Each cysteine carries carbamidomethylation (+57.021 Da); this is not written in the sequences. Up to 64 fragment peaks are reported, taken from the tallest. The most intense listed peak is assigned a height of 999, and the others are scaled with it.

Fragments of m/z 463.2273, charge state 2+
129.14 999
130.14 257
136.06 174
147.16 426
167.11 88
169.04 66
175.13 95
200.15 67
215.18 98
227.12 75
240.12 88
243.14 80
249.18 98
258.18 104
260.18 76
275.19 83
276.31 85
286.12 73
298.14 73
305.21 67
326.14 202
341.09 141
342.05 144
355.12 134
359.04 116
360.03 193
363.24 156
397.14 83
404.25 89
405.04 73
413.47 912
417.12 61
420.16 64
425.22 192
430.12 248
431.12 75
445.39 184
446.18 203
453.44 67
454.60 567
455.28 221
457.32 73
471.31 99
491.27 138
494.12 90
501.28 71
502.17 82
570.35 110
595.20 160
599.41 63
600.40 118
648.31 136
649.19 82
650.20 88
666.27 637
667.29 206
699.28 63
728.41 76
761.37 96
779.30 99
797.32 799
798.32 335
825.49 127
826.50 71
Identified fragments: 147.16 y1 +K; 363.24 y3 +SE; 494.12 y4 +M; 595.20 y5 +T; 298.14 y5++; 666.27 y6 +A; 797.32 y7 +M; 260.18 b2 +KM; 650.20 b6; 779.30 b7 +E; 129.14 y1-H2O; 648.31 y6-H2O; 243.14 b2-NH3; 761.37 b7-H2O; 404.25 a4; 454.60 p-H2O++; 667.29 y6 13C; 798.32 y7 13C
Likeliest peptide: KMATMSEK
Posterior probability: 99%
Formula: C37H68N10O13S2 | Precursor error: -0.9 ppm | Share of listed intensity explained: 46% | Bonds covered: 7 of 7 | Source protein: p21-activated protein kinase-interacting protein 1 (Pak1ip1, Q9DCE5) | Protein's organism: Mus musculus | Precursor neutral mass: 924.440 Da | Order not fixed by the main ion series: none

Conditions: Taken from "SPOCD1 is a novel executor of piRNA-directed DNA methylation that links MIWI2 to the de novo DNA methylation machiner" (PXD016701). Sample from Mus musculus. The study asks how the piRNA-guided protein MIWI2 directs de novo DNA methylation of young transposable elements in male foetal germ cells. Anti-HA affinity purifications from foetal testes of mice carrying HA-tagged SPOCD1 were compared with the same purification from wild-type testes to find SPOCD1-associated proteins, with lysates treated with benzonase. Recorded for this sample: material: foetal testis; time: embryonic day 16.5; genotype: wild type; treatment: benzonase; extract: anti-HA immunoprecipitation. Digestion protease: trypsin. The instrument was Orbitrap Fusion Lumos, and the fragmentation method was HCD. MS2 resolution: low (0.5 m/z tolerance).